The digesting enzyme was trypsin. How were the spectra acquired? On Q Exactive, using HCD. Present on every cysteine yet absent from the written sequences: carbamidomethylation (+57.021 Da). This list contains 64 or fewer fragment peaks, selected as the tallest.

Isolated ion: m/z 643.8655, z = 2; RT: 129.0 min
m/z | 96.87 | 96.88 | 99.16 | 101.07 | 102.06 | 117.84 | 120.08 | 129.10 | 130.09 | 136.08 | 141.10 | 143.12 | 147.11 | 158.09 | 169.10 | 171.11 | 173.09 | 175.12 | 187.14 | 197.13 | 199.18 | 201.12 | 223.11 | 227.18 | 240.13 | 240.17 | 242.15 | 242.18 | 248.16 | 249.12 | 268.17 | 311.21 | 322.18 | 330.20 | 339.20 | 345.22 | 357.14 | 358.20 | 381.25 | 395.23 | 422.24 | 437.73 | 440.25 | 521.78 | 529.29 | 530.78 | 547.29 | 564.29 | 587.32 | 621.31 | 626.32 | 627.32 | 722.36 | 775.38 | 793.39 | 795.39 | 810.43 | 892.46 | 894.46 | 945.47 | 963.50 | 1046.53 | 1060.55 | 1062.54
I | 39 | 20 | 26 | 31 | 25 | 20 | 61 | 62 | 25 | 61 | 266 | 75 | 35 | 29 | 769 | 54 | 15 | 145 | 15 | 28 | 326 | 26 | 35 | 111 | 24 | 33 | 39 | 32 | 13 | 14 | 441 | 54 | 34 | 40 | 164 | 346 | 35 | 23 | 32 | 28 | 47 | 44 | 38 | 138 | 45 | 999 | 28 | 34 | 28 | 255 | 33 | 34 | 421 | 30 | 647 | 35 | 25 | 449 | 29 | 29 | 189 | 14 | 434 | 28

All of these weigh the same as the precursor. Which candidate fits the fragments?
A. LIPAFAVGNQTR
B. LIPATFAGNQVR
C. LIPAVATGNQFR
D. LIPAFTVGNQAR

Best fit: C

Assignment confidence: 99%
Annotated peaks: 101.07 imm. Q, 120.08 imm. F, 141.10 int(PA-CO), 143.12 int(AV-CO), 158.09 y1-NH3, 169.10 int(PA), 171.11 int(AV), 173.09 int(AT), 175.12 y1, 199.18 a2, 227.18 b2, 242.15 int(AVA), 268.17 int(PAV), 322.18 y2, 339.20 int(PAVA), 381.25 int(IPAV), 437.73 y8-H2O++, 440.25 int(PAVAT), 521.78 y10-H2O++, 530.78 y10++, 564.29 y4, 587.32 y11++, 621.31 y5, 722.36 y6, 775.38 y7-H2O, 793.39 y7, 892.46 y8, 963.50 y9, 1060.55 y10